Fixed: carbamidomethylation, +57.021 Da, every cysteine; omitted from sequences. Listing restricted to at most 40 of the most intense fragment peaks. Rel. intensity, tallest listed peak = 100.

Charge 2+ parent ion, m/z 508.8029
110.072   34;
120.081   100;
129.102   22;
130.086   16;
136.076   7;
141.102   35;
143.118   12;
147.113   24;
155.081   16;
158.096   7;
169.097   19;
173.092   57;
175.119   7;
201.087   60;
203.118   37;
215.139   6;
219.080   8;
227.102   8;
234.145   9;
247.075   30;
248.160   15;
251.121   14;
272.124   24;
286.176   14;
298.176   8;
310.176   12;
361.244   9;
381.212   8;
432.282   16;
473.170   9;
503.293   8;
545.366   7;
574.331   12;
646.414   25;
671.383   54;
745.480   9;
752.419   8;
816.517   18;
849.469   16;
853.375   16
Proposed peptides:
* AEAVTIALTK (99%)
Mods: none
Molecular formula: C45H81N11O15
Mass error: -0.1 ppm
Intensity explained: 39%
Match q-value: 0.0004
Observed mass: 1015.591 Da
Ions assigned: y1-H2O = 129.102 | y1-NH3 = 130.086 | y1 = 147.113 | a2 = 173.092 | b2 = 201.087 | y2 = 248.160 | b3 = 272.124 | internal-TIA = 286.176 | y3 = 361.244 | y4 = 432.282 | y5 = 545.366 | y6 = 646.414 | y7 = 745.480 | y8 = 816.517

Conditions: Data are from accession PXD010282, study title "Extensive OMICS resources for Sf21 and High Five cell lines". The study's record names Spodoptera frugiperda and Trichoplusia ni. Conditions of this sample: strain: Sf21; material: cells; extract: tryptic peptides, high pH reversed-phase prefractionated; method: MaxQuant Andromeda peak list, HCD FTMS. The protein sample was treated with trypsin for digestion. Fragment peaks have been charge-reduced to 1+ wherever their charge could be determined.